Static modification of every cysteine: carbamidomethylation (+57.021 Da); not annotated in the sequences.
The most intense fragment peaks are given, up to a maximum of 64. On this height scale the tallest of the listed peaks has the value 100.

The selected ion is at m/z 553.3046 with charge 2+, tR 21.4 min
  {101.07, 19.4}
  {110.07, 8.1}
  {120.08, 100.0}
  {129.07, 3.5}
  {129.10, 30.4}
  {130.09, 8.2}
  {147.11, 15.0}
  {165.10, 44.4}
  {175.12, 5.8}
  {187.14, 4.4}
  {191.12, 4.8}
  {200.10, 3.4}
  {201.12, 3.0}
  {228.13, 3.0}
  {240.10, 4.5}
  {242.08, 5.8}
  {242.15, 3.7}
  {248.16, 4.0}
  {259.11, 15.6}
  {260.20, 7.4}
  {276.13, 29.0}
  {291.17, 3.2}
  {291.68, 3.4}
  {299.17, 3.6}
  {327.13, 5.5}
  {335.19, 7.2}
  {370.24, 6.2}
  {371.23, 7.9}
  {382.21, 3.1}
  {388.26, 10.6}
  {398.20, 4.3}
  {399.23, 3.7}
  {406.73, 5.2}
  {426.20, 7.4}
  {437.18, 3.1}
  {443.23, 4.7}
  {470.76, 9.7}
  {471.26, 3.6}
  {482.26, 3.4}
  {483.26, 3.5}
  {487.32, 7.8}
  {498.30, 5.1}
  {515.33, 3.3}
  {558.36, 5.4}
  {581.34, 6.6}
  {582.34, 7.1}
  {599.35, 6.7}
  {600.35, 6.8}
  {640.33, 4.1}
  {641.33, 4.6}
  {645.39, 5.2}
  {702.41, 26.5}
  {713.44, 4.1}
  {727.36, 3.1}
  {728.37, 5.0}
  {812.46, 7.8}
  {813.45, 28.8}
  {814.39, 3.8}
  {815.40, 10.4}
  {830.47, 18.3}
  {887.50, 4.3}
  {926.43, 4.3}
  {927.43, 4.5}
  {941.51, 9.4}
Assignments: imm. Q at 101.07, imm. F at 120.08, y1-H2O at 129.10, y1-NH3 at 130.09, y1 at 147.11, int(VQ) at 228.13, int(QL) at 242.15, b2-NH3 at 259.11, y2 at 260.20, b2 at 276.13, int(AVQ) at 299.17, y3-H2O at 370.24, y3-NH3 at 371.23, y3 at 388.26, y8-H2O^2+ at 406.73, y9-H2O^2+ at 470.76, y9-NH3^2+ at 471.26, y4 at 487.32, y5 at 558.36, y6 at 645.39, y7 at 702.41, y8-H2O at 812.46, y8-NH3 at 813.45, y8 at 830.47, y9-NH3 at 941.51
Peptide candidates:
#1 FQQGSAVQLK 99%
Mods: none | Formula: C49H80N14O15 | Monoisotopic mass: 1104.5928 Da | Share of listed intensity explained: 63% | Backbone bonds with an ion: 8 of 9 | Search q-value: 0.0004 | Order not shown by the fragments: F1-Q2

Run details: The digestion used trypsin. Acquired on Q Exactive HF-X.